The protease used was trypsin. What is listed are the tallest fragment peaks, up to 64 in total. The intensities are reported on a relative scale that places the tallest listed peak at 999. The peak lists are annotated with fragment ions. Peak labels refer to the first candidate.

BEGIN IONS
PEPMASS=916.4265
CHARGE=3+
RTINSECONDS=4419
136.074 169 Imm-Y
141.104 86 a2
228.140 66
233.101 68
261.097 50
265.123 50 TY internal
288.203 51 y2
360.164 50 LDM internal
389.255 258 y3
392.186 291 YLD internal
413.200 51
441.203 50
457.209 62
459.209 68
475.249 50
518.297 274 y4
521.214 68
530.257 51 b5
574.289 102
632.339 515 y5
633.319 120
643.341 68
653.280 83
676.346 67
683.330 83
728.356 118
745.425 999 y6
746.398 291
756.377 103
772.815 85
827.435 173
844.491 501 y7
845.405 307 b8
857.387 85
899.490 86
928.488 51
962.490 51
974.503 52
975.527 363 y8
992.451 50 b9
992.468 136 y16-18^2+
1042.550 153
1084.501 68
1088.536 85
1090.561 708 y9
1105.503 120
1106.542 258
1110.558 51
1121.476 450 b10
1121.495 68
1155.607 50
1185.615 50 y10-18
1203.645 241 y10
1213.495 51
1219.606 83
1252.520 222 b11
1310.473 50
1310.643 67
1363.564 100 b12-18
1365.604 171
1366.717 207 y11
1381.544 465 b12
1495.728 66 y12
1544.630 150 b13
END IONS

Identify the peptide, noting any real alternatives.
  APPTYDTVM[Oxidation]EMEYLDMVLNETLR, probability 85%
  APPTYDTVMEM[Oxidation]EYLDMVLNETLR, probability 15%
Same sequence; the site is what is uncertain.

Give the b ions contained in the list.
b5, b8, b9, b10, b11, b12 and b13.